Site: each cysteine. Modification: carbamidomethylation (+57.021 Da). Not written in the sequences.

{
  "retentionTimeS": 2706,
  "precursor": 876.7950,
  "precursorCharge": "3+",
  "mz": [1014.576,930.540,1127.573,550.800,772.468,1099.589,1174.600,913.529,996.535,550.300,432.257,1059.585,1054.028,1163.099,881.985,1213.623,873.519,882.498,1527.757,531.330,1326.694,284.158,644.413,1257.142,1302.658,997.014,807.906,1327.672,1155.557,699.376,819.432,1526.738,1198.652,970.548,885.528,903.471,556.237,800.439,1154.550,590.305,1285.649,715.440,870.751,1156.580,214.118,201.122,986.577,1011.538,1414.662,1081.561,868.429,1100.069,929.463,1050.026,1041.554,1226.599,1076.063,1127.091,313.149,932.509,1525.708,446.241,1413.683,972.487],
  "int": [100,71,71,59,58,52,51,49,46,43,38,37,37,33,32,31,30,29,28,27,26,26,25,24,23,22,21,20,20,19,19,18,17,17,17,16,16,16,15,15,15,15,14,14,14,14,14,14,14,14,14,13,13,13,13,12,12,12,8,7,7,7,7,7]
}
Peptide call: AAAYGRPLLTPSQQDEGTGALVSAVR - 99%
Elemental formula: C113H186N34O38
Matched intensity: 47%
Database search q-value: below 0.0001
Protein match: Putative S-adenosyl-L-methionine-dependent methyltransferase FRAAL3718 (FRAAL3718, Q0RJF1)
Observed mass: 2627.363 Da
Order not shown by the fragments: Y4-R6, P7-L8, P11-S12, S23-R26
Annotation: 1014.576 -> b10 | 930.540 -> y10 | 772.468 -> y8 | 1174.600 -> y12 | 913.529 -> b9 | 432.257 -> y4 | 1059.585 -> y11 | 873.519 -> y9 | 531.330 -> y5 | 1326.694 -> b13 | 644.413 -> y6 | 1302.658 -> y13 | 807.906 -> y16^2+ | 1198.652 -> b12 | 885.528 -> a9 | 556.237 -> internal PSQQD | 800.439 -> b8 | 590.305 -> b6 | 1285.649 -> y13-17 | 715.440 -> y7 | 1156.580 -> y12-18 | 214.118 -> b3 | 986.577 -> a10 | 1011.538 -> y20-17^2+ | 1041.554 -> y11-18 | 313.149 -> internal PSQ | 1413.683 -> y14-17

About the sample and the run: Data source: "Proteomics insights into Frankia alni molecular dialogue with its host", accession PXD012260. The sample material stems from Frankia alni ACN14a. Conditions of this sample: strain: ACN14a. Digestion enzyme: trypsin. Analysis was carried out on Q Exactive.